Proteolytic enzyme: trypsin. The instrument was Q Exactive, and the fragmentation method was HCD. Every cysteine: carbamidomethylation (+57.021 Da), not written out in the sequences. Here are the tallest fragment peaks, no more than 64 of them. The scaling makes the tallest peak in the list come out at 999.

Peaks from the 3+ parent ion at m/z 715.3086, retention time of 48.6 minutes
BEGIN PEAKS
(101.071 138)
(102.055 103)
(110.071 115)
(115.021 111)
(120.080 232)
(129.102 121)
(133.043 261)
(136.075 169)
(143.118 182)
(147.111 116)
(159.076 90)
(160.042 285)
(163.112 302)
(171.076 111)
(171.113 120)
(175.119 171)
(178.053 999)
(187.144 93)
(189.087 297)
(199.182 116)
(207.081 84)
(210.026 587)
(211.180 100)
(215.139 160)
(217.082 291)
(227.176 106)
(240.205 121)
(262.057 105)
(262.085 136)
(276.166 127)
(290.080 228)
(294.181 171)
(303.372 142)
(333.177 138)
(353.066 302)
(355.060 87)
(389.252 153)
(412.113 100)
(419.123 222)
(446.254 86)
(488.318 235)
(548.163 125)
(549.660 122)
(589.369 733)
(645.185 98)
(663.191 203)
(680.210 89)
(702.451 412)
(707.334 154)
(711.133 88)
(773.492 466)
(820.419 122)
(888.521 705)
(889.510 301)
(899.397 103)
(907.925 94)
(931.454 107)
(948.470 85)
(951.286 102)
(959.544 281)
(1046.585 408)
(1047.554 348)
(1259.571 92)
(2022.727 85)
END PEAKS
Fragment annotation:
mz,ion
589.369,y5
888.521,y8
773.492,y7
702.451,y6
1046.585,y10
959.544,y9
133.043,a1
488.318,y4
290.080,b2
419.123,b3
663.191,b5
175.119,y1
389.252,y3
101.071,Imm-Q
262.085,a2
276.166,y2
548.163,b4
102.055,Imm-E
951.286,b7
645.185,b5-H2O
Proposed peptide: CEEEDCQM[Oxidation]SADALTVLTR [0.90]
Modifications: oxidation on M8
Chemical formula: C83H138N24O36S3
Precursor mass error: +8.0 ppm
Bond coverage: 15 of 17
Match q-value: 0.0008
Residues the ladder does not order: C1-E2, C6-Q7